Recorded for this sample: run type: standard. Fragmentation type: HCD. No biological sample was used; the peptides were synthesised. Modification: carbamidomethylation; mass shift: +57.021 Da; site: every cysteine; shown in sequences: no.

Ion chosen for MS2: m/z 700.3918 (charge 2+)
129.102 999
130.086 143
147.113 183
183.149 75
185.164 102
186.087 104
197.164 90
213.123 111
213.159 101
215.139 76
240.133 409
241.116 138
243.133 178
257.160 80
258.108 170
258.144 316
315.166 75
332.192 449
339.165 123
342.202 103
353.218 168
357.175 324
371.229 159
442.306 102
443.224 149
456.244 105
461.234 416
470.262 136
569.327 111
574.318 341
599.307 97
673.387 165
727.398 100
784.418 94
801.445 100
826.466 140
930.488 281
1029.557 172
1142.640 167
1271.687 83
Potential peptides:
1. KELVEQVIEGQK (near certain, 99%)
PTMs: none | Formula: C61H106N16O21 | Monoisotopic mass: 1398.7718 Da | Error: -2.0 ppm | Share of listed intensity explained: 92% | Bond coverage: 10 of 11 | Neutral mass: 1398.769 Da | Order not shown by the fragments: G10-Q11
Fragment assignments: y1 (147.11) | y3 (332.19) | y4 (461.23) | y5 (574.32) | y6 (673.39) | y7 (801.45) | y8 (930.49) | y9 (1029.56) | y10 (1142.64) | y11 (1271.69) | b2 (258.14) | b3 (371.23) | b6 (727.40) | b7 (826.47) | y1-H2O (129.10) | y1-NH3 (130.09) | y2-H2O (257.16) | y3-NH3 (315.17) | y4-H2O (443.22) | y7-NH3 (784.42) | b2-H2O (240.13) | b2-NH3 (241.12) | b3-H2O (353.22) | int(LV-CO) (185.16) | int(GQ) (186.09) | int(LV) (213.16) | int(EL-CO) (215.14) | int(EL) (243.13) | int(EQ) (258.11) | int(VEQ-H2O) (339.17) | int(ELV) (342.20) | int(VEQ) (357.18) | int(VEQV) (456.24) | int(LVEQ) (470.26)